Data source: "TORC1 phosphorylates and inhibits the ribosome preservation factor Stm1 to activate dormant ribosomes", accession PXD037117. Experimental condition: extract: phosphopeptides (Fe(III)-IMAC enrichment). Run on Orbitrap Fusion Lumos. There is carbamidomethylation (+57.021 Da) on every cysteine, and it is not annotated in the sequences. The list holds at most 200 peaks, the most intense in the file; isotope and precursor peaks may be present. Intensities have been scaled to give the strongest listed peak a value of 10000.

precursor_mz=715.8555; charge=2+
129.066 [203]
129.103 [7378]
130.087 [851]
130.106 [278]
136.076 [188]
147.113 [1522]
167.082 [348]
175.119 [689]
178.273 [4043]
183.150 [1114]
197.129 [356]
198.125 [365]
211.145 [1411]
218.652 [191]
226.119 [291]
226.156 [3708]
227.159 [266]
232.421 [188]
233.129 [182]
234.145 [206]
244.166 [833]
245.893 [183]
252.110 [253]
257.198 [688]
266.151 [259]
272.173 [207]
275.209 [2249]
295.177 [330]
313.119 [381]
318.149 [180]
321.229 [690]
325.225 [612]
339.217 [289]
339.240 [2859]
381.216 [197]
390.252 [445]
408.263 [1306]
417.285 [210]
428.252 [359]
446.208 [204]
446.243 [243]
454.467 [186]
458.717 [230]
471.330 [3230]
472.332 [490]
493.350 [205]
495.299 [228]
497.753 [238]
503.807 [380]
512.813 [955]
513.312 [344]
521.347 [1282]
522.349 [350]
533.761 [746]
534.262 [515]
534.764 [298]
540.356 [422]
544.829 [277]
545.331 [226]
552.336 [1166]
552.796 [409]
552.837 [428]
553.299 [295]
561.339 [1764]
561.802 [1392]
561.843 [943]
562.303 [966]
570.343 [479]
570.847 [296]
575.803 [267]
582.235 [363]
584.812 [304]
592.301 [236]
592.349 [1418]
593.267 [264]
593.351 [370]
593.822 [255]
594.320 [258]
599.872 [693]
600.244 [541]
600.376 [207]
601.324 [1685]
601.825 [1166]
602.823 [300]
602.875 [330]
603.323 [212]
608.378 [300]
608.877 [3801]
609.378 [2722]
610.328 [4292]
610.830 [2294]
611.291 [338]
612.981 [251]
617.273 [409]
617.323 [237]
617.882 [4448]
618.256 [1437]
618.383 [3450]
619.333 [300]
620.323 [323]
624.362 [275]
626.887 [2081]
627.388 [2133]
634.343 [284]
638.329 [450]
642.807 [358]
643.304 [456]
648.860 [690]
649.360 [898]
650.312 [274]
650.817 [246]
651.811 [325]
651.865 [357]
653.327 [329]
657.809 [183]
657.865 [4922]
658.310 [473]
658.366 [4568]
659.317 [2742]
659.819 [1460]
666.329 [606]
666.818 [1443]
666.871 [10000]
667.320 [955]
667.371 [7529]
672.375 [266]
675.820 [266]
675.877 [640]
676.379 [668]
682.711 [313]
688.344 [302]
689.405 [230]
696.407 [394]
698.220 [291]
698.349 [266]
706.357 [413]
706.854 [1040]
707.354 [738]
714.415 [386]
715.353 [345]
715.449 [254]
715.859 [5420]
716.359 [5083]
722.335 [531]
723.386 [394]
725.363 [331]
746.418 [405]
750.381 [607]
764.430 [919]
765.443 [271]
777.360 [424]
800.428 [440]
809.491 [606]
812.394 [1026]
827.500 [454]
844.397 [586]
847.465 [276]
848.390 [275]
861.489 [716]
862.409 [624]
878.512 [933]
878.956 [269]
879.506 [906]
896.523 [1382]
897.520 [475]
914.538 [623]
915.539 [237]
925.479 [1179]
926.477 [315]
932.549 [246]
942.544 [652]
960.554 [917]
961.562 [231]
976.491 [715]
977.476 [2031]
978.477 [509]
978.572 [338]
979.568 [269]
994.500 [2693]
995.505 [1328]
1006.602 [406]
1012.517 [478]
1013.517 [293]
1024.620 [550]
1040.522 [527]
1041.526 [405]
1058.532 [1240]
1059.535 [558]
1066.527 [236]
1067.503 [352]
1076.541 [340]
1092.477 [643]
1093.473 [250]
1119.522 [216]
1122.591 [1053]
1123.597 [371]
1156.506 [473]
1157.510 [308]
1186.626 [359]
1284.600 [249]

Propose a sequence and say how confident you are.
#1 LPKS[Phospho]LSSS[Phospho]PVKK	secure, 98%

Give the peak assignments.
y1 147.113 | y2 275.209 | y4 471.330 | y5 638.329 | y6 725.363 | y7 812.394 | y8 925.479 | y9 1092.477 | y11++ 659.317 | b2 211.145 | b3 339.240 | b6 706.357 | b10 1156.506 | b11 1284.600 | b11++ 642.807 | y1-H2O 129.103 | y1-NH3 130.087 | y2-H2O 257.198 | y5-H3PO4 540.356 | y5-H2O 620.323 | y6-H3PO4 627.388 | y8-H3PO4 827.500 | y9-H3PO4 994.500 | y9-H3PO4++ 497.753 | y10-H3PO4 1122.591 | y10-H3PO4++ 561.802 | y11-H3PO4++ 610.328 | y11-H2O++ 650.312 | b3-H2O 321.229 | b4-H3PO4 408.263 | b5-H3PO4 521.347 | b6-H3PO4 608.378 | b6-H2O 688.344 | b8-H3PO4 862.409 | b10-H3PO4 1058.532 | b11-H3PO4 1186.626 | b11-H3PO4++ 593.822 | a2 183.150 | precursor-H3PO4++ 666.871 | precursor-H2O++ 706.854 | precursor++ 715.859 | internal-PV 197.129 | internal-PK 226.156 | internal-PVK 325.225 | internal-PKS[Phospho]LS 593.267 | y1-H2O iso1 130.106 | internal-PK iso1 227.159 | y4 iso1 472.332 | b5-H3PO4 iso1 522.349 | y10-H3PO4++ iso1 562.303 | b11-H3PO4++ iso1 594.320 | y11-H3PO4++ iso1 610.830 | b11++ iso1 643.304 | y11-H2O++ iso1 650.817 | y11++ iso1 659.819 | precursor-H3PO4++ iso1 667.371 | precursor-H2O++ iso1 707.354 | precursor++ iso1 716.359 | y8 iso1 926.477 | y9-H3PO4 iso1 995.505 | b10-H3PO4 iso1 1059.535 | y9 iso1 1093.473 | y10-H3PO4 iso1 1123.597 | b10 iso1 1157.510

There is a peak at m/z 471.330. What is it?
The annotation at m/z 471.330 is y4, which stands for the last 4 residues (PVKK), charge 1+.

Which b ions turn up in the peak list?
b2, b3, b6, b10 and b11.